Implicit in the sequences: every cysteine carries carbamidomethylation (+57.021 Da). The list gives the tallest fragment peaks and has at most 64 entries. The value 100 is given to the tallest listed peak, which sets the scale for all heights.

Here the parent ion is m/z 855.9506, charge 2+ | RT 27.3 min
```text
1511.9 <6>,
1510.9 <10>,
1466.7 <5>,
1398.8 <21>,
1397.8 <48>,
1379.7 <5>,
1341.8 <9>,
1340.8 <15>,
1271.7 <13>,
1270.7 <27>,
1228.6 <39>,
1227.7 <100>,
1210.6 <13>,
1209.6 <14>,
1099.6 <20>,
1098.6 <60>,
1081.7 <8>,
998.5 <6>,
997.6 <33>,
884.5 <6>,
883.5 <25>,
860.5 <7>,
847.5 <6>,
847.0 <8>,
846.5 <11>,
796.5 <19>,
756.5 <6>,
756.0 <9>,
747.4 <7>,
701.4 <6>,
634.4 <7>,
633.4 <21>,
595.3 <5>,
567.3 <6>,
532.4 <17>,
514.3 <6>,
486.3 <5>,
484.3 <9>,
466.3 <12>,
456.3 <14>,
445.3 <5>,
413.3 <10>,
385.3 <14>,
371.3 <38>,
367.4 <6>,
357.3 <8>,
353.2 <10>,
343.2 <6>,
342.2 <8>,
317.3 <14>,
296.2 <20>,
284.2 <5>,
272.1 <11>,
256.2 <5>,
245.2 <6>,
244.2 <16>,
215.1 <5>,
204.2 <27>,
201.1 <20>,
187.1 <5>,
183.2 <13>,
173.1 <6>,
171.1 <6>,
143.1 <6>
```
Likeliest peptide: VTLGIETNSYTSQIGK (99%)
Monoisotopic mass: 1709.8836 Da | Intensity explained: 76% | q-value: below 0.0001 | Protein match: Chorismate synthase (aroC, A9A230) | Position in protein: 149-164 | Taxon: Nitrosopumilus maritimus | Precursor neutral mass: 1709.887 Da
Matched peaks:
1227.7  y11
1098.6  y10
1397.8  y13
1228.6  y11 13C
371.3  b4
997.6  y9
204.2  y2
883.5  y8
1398.8  y13 13C
633.4  y6
296.2  b3-H2O
201.1  b2
1099.6  y10 13C
796.5  y7
532.4  y5
1340.8  y12
1209.6  y11-H2O
317.3  y3
456.3  a5
183.2  b2-H2O
466.3  b5-H2O
353.2  b4-H2O
1510.9  y14
484.3  b5
756.0  y14++
1341.8  y12 13C
847.0  p-H2O++
1081.7  y10-NH3
634.4  y6 13C
514.3  y5-H2O
884.5  y8 13C
173.1  a2
998.5  y9 13C
1511.9  y14 13C
595.3  b6-H2O
445.3  y4
1379.7  y13-H2O
187.1  y2-NH3

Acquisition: Species sampled: Nitrosopumilus maritimus SCM1. Conditions of this sample: strain: SCM1; material: whole cells; medium: trace metal clean medium with 1 mM ammonia. For digestion, trypsin was used. Acquired on Orbitrap Fusion. Expect fragment mass errors of up to 0.5 m/z.